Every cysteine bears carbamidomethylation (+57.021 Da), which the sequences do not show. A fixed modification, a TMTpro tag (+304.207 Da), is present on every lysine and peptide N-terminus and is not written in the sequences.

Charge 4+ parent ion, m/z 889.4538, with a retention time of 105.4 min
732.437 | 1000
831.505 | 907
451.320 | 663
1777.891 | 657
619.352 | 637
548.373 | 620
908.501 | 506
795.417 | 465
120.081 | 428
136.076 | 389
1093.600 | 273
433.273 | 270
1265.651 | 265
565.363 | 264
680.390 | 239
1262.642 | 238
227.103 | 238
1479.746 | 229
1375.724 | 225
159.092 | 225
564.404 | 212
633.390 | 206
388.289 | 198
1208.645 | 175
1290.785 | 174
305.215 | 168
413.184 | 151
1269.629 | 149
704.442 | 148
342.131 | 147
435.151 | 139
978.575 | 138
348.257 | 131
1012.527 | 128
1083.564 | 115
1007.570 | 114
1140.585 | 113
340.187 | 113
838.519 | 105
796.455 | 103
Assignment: QWIVFDGDVDPEWVENLNSVLDDNK (confidence 99%)
Theoretical neutral mass: 3553.7862 Da
Precursor error: -0.0 ppm
Bonds covered: 15 of 24
Measured neutral mass: 3553.786 Da
Residues whose order the peaks leave open: G7-D8, V9-D10, P11-L17, N18-S19
Peaks accounted for: 451.32 y1; 565.36 y2; 680.39 y3; 795.42 y4; 908.50 y5; 1007.57 y6; 1208.65 y8; 433.27 b1; 619.35 b2; 732.44 b3; 831.51 b4; 978.58 b5; 1093.60 b6; 1265.65 b8; 1479.75 b10; 704.44 a3; 1777.89 precursor++; 227.10 PE internal; 342.13 DPE internal; 413.18 PEW internal; 435.15 FDGD internal; 120.08 imm F; 159.09 imm W; 305.22 tag ion

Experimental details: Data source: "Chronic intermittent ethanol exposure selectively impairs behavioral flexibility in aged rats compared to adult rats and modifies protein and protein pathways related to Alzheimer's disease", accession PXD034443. Species sampled: Rattus norvegicus. Sample conditions: material: hippocampus; time: young adult (8 weeks old at start); tmt mix: ethanol gavage and water gavage rats; fraction: 22. The digestion used trypsin. These spectra were measured on Q Exactive HF.